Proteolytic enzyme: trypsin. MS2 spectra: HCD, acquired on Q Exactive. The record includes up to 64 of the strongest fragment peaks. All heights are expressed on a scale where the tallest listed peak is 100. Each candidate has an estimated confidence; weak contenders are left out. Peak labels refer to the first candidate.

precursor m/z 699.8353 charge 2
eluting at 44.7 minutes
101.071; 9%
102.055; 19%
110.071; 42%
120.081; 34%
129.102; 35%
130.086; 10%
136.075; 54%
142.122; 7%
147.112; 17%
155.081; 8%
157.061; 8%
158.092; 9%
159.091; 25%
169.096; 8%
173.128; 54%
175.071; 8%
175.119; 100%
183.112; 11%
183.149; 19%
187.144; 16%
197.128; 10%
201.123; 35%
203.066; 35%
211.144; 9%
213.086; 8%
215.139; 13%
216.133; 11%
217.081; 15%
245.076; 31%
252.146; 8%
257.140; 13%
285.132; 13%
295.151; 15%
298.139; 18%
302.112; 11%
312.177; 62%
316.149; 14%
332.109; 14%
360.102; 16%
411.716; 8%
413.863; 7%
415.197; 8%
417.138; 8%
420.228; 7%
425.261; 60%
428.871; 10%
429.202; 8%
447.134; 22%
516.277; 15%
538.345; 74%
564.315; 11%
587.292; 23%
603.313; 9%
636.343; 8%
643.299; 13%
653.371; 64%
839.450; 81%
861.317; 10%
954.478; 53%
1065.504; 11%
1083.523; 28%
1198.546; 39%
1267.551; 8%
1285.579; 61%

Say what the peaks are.
175.119 is y1 +R, 312.177 is y2 +H, 425.261 is y3 +I, 538.345 is y4 +I, 653.371 is y5 +D, 839.450 is y6 +W, 420.228 is y6 2+, 954.478 is y7 +D, 1083.523 is y8 +E, 1198.546 is y9 +D, 1285.579 is y10 +S, 643.299 is y10 2+, 201.123 is b2 +IS, 316.149 is b3 +D, 861.317 is b7, 158.092 is y1-NH3, 295.151 is y2-NH3, 636.343 is y5-NH3, 411.716 is y6-NH3 2+, 1065.504 is y8-H2O, 183.112 is b2-H2O, 298.139 is b3-H2O, 173.128 is a2, 175.071 is SD-CO internal, 203.066 is SD internal, 217.081 is DE-CO internal, 245.076 is DE internal, 302.112 is DW internal, 332.109 is SDE internal, 360.102 is DED internal, 415.197 is WDI internal, 417.138 is DWD internal, 447.134 is SDED internal, 102.055 is imm. E, 110.071 is imm. H, 159.091 is imm. W

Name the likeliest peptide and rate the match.
ISDEDWDIIHR, firm

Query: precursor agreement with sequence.
theoretical_mz=699.8360; error=-1.1 ppm.

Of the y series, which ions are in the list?
y1, y2, y3, y4, y5, y6, y7, y8, y9 and y10.